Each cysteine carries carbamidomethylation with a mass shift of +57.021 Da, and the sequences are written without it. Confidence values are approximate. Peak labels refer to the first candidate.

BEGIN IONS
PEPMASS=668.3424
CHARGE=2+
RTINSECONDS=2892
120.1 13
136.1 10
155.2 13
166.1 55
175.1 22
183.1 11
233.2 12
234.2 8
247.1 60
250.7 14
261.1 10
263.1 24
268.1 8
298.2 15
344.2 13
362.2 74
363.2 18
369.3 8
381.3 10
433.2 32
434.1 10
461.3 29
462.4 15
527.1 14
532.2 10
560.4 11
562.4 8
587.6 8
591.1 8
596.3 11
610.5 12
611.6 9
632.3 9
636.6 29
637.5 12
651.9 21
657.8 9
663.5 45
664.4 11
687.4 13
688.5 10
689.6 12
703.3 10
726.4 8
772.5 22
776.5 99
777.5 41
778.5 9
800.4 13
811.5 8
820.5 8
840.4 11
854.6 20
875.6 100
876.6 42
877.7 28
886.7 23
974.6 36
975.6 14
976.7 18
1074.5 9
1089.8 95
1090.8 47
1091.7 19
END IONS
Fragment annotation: 175.1 y1; 247.1 b2; 344.2 b3-H2O; 362.2 b3; 363.2 b3 isotope; 461.3 b4; 560.4 b5; 663.5 y5; 664.4 y5 isotope; 776.5 y6; 777.5 y6 isotope; 875.6 y7; 876.6 y7 isotope; 974.6 y8; 975.6 y8 isotope; 1089.8 y9; 1090.8 y9 isotope
Proposed peptide: VM(+15.99)DVVLNCTIR (prob. 99%)
Elemental formula: C55H98N16O18S2; Bonds covered: 6 of 10; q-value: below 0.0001; Neutral mass: 1334.670 Da; Residues the ladder does not order: V1-M2, N7-I10

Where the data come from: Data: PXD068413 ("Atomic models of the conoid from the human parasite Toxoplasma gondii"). Species sampled: Toxoplasma gondii. Protease: trypsin. Analysis was carried out on Orbitrap Eclipse. Fragment m/z values are accurate only to about 0.5.